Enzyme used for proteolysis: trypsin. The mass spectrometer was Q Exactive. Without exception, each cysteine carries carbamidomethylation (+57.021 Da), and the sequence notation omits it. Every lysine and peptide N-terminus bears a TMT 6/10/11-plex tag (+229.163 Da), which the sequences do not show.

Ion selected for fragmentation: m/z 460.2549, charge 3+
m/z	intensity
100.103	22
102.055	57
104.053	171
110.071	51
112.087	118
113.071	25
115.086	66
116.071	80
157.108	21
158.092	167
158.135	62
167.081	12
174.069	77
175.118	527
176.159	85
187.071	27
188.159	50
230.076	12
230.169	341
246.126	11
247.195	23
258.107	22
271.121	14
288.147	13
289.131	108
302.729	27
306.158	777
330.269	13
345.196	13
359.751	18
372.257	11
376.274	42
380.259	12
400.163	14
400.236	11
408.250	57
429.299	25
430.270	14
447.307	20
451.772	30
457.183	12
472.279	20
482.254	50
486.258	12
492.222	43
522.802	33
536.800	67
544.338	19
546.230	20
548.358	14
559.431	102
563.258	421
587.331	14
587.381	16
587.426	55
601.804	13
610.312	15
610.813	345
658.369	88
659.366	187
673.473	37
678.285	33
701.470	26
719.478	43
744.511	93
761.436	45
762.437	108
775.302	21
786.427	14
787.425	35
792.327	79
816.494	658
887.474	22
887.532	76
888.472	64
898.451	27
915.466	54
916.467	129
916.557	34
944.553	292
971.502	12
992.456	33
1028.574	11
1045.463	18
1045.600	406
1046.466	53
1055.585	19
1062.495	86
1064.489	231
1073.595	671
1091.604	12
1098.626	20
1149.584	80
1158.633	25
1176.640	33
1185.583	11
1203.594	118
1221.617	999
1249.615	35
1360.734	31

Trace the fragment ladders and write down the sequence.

The uncharged mass of the precursor at m/z 460.2549 (3+) is 1377.743 Da.

The y ladder begins at 19.018 (water plus a proton) and is read from the C-terminus:
y1 175.118: +156.100 = R
y2 306.158: +131.040 = M
y ion 492.222: +186.064 = a gap that fits W, or A + D, or E + G (order open)
y ion 563.258: +71.036 = A
y ion 678.285: +115.027 = D
y ion 792.327: +114.042 = N
Taking the last y ion from MH+ leaves 586.42 = K(+229.16) with the terminal +229.16

The b-ion series, read from the N-terminus, with a start of 1.007 (one proton):
b1 587.426: +586.419 = K(+229.16) with the terminal +229.16
b2 701.470: +114.044 = N
b3 816.494: +115.024 = D
b4 887.532: +71.038 = A
b5 944.553: +57.021 = G
b6 1073.595: +129.042 = E
MH+ minus water minus the last b ion: 287.14 = a gap that fits M + R, or T + W (order open)

Result: KNDAGEMR, 1377.744 Da (calculated).

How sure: 99%
Annotated peaks:
  102.055 Imm-E
  104.053 Imm-M
  112.087 Imm-R-NH3
  157.108 y1-H2O
  158.092 y1-NH3
  175.118 y1
  187.071 int(DA)
  230.076 int(ND)
  230.169 tag ion
  258.107 int(AGE)
  288.147 y2-H2O
  289.131 y2-NH3
  306.158 y2
  400.236 b3-NH3++
  492.222 y4
  546.230 y5-NH3
  559.431 a1
  563.258 y5
  587.426 b1
  673.473 a2
  678.285 y6
  701.470 b2
  775.302 y7-NH3
  792.327 y7
  816.494 b3
  887.532 b4
  916.557 a5
  944.553 b5
  1045.600 a6
  1055.585 b6-H2O
  1073.595 b6